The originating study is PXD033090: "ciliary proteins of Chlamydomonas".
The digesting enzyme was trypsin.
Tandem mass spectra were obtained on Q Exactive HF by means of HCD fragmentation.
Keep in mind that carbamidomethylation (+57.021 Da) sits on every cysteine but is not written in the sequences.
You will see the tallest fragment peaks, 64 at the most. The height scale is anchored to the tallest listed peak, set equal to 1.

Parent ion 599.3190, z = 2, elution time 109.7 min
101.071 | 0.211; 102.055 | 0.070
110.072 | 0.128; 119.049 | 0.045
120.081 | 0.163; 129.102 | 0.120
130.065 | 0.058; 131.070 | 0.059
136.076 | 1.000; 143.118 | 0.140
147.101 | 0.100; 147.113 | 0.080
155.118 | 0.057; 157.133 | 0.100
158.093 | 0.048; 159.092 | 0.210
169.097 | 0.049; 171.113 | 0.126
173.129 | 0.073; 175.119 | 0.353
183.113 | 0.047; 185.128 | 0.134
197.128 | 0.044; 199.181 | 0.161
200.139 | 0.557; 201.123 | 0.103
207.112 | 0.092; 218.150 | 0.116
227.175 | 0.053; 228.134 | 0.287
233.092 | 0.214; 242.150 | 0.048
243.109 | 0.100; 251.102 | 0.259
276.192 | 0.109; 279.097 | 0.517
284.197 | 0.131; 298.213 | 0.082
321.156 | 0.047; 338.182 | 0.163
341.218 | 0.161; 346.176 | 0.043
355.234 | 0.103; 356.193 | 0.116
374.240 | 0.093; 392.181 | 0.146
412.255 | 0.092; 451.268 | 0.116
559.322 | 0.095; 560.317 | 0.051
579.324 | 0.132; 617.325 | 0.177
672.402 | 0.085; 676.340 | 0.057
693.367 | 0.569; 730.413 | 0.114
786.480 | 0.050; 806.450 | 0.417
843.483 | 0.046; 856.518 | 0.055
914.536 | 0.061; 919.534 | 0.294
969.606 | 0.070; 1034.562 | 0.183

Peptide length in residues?
The peptide has 9 residues.

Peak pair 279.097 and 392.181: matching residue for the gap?
Observed difference: 113.084. Matching residue: leucine or isoleucine (L/I). Residue mass: 113.084.

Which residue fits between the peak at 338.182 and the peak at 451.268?
Observed 113.086, residue mass 113.084, matched to leucine or isoleucine (L/I).

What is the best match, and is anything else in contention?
{"YDLLNQLYR": "very high, 99%"}

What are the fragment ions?
imm(Q) 101.071; imm(Y) 136.076; y1-NH3 158.093; y1 175.119; LL-CO internal 199.181; LN-CO internal 200.139; LL internal 227.175; LN internal 228.134; QL internal 242.150; NQ internal 243.109; a2 251.102; b2 279.097; y2-NH3 321.156; y2 338.182; LLN internal 341.218; LNQ internal 356.193; b3 392.181; y3 451.268; y4 579.324; y5-NH3 676.340; y5 693.367; y6 806.450; y7 919.534; y8 1034.562